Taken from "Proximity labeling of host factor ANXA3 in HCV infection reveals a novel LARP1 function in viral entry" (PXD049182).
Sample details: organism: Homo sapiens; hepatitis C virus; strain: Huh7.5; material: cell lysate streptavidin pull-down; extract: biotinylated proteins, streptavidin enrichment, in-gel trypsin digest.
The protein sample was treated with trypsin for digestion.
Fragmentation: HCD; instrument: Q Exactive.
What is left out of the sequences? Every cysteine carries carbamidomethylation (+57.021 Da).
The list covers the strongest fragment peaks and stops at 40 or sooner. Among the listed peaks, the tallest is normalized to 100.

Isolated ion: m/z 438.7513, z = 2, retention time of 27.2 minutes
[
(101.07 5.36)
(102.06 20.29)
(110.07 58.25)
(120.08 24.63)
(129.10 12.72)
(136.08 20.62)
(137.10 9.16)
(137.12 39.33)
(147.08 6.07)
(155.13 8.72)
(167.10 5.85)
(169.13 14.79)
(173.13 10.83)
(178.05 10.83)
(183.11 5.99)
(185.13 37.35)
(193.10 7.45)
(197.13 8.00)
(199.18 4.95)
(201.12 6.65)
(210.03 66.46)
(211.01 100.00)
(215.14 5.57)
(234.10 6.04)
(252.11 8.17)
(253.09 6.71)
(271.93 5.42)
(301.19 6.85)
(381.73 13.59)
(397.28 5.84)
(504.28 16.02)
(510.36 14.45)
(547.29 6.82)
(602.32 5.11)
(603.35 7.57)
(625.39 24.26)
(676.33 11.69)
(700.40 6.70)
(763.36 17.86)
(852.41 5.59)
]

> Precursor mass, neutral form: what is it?
875.488 Da, from (m/z − 1.00728) × 2.

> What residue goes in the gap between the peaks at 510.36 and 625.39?
The match is aspartate (D): gap 115.03, residue mass 115.03.

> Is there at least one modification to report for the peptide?
Yes - a heavy SILAC label on R8.

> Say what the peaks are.
immonium H 110.07
y1+ 185.13
b3-H2O+ 234.10
b3+ 252.11
y6++ 381.73
y3+ 397.28
y4+ 510.36
y5+ 625.39

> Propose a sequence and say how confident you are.
- GGHDILVR(+10.01), probability 99%

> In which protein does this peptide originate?
Coatomer subunit gamma-1 (COPG1, Q9Y678, Homo sapiens), residues 836 to 843.

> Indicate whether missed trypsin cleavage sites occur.
Missed sites: 0.